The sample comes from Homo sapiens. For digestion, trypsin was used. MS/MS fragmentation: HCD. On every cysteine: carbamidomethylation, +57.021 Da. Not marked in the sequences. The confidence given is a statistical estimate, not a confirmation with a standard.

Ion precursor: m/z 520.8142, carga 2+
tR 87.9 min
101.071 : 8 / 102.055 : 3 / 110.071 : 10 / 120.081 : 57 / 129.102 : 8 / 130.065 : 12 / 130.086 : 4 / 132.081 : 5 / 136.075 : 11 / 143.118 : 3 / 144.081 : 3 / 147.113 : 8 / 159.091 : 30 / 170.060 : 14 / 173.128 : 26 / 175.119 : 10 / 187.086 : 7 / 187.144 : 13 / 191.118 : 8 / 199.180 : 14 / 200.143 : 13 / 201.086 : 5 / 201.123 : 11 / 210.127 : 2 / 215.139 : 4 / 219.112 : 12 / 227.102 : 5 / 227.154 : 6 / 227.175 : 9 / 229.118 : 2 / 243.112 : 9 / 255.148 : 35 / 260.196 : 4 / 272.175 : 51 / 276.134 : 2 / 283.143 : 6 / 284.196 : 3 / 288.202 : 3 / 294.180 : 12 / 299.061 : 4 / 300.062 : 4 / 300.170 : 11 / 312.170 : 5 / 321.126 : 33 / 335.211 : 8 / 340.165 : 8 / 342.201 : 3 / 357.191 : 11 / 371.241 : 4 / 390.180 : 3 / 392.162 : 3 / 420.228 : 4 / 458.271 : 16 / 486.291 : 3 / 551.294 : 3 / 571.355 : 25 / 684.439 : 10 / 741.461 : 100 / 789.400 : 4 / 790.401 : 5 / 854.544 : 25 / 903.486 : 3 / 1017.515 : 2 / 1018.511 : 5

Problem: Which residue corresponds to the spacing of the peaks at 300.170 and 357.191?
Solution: The peaks are 57.021 apart, matching glycine (G) with residue mass 57.021.

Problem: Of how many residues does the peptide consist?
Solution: The peptide is 9 residues long.

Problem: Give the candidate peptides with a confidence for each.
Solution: WLGLLSVPR
Assignment confidence: 0.99

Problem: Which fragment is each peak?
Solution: 175.119 y1+ +R | 272.175 y2+ +P | 371.241 y3+ +V | 458.271 y4+ +S | 571.355 y5+ +L | 684.439 y6+ +L | 741.461 y7+ +G | 854.544 y8+ +L | 300.170 b2+ +WL | 357.191 b3+ +G | 255.148 y2-NH3+ | 173.128 int LS-CO | 199.180 int LL-CO | 201.123 int LS | 227.175 int LL | 284.196 int LGL | 159.091 immonium W

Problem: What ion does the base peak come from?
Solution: The annotation at m/z 741.461 is y7+, which stands for the last 7 residues (GLLSVPR), charge 1+.